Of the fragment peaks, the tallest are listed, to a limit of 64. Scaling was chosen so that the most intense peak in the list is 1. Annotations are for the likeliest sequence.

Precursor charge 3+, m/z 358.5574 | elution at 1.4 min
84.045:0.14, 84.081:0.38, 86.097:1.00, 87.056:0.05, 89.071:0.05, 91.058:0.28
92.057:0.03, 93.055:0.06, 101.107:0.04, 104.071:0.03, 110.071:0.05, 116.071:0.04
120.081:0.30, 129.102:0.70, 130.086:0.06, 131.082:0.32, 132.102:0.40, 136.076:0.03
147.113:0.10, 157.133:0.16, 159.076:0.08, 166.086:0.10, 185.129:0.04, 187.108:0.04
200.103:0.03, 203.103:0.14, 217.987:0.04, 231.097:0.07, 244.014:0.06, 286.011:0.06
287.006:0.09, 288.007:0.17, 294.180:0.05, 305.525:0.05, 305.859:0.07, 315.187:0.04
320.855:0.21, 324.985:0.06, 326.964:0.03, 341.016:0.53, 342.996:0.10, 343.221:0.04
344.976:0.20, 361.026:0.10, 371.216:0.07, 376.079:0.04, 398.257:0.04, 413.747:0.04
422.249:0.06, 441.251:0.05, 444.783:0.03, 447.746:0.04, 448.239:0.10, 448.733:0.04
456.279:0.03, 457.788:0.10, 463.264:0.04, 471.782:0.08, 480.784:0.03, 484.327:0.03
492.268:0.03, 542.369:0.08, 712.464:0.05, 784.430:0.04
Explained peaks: 132.102 (y1 +L), 231.097 (b2 +TE), 422.249 (b7²⁺), 471.782 (b8²⁺ +V), 456.279 (y4-H2O), 463.264 (b8-NH3²⁺), 203.103 (a2), 84.045 (immonium E-H2O), 84.081 (immonium K-NH3), 86.097 (immonium L/I), 101.107 (immonium K)
Leading candidate: TEKKLKDVL 0.80
Neutral mass: 1072.650 Da

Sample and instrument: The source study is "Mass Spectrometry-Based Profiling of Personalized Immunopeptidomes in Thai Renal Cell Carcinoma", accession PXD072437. The sample comes from Homo sapiens. Conditions of this sample: material: kidney tumour tissue; clinical group: renal cell carcinoma; extract: HLA class I immunopeptides (W6/32 immunoprecipitation); fraction: 1. Sample preparation did not include digestion with a protease. For these measurements the instrument was Q Exactive HF.